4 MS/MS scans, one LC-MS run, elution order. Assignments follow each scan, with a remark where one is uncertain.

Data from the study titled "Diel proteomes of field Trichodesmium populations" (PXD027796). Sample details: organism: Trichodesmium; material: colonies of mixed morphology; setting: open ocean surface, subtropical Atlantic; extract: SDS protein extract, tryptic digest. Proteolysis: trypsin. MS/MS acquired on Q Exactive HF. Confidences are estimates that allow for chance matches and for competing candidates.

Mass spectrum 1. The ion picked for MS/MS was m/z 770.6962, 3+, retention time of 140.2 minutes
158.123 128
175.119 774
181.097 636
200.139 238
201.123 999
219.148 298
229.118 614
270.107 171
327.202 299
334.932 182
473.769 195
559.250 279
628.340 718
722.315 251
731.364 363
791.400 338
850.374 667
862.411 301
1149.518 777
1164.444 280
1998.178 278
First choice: M(ox)PSAVGYQPTLGTEMGELQER (outside chance)
What each peak is:
y1	175.119
b2-CH4SO	181.097
b6	559.250
b7	722.315
y6	731.364
b8	850.374
y7	862.411
y10	1149.518

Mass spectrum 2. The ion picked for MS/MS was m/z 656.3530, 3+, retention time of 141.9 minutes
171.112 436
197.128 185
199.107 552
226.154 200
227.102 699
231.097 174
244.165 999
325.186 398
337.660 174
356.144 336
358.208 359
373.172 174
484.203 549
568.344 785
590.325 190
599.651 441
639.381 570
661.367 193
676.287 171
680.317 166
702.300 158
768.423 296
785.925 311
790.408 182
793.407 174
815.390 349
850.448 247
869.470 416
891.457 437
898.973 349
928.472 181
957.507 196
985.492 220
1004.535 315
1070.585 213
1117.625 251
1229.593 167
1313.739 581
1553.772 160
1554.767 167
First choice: VAPEEQPVLLTEAPLNPK, carrying a sodium ion in place of a proton (+21.982 Da) at an undetermined site (probable)
What each peak is:
b2	171.112
y2-H2O	226.154
y2	244.165
internal-QPV	325.186
y3	358.208
y5	568.344
y16³⁺	599.651
y6	639.381
b6	676.287
y7	768.423
y14²⁺	785.925
y15²⁺	850.448
y8	869.470
y16²⁺	898.973
b9	985.492

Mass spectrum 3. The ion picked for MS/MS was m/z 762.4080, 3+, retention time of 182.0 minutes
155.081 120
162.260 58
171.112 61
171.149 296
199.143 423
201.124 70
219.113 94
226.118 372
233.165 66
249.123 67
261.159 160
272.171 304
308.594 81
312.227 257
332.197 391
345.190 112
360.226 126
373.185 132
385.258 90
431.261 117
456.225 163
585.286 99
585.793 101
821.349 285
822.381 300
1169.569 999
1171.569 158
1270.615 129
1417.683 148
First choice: VVLFALPGAFTPTC(pam)SSTHLPR (outside chance)
What each peak is:
internal-PG	155.081
a2	171.149
b2	199.143
internal-FA	219.113
internal-PGA	226.118
internal-LF-CO	233.165
internal-FT	249.123
internal-LF	261.159
y2	272.171
b3	312.227
internal-LFA	332.197
internal-VLF	360.226
internal-PGAF	373.185
y3	385.258
internal-VLFA	431.261
y10²⁺	585.286
y10²⁺+i	585.793
y10	1169.569
y11	1270.615
y12	1417.683

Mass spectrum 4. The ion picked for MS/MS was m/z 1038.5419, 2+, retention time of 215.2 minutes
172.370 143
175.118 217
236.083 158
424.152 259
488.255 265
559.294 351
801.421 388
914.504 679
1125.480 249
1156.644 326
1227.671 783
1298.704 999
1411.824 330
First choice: AAVMEYLAAEILELAGNAAR (probable)
Bonds covered: 8 of 19; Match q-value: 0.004; Stretches of unproven order: A1-L7, E10-I11, E13-L14, G16-A19
What each peak is:
y1	175.118
internal-MEY	424.152
y5	488.255
y6	559.294
y8	801.421
y9	914.504
y11	1156.644
y12	1227.671
y13	1298.704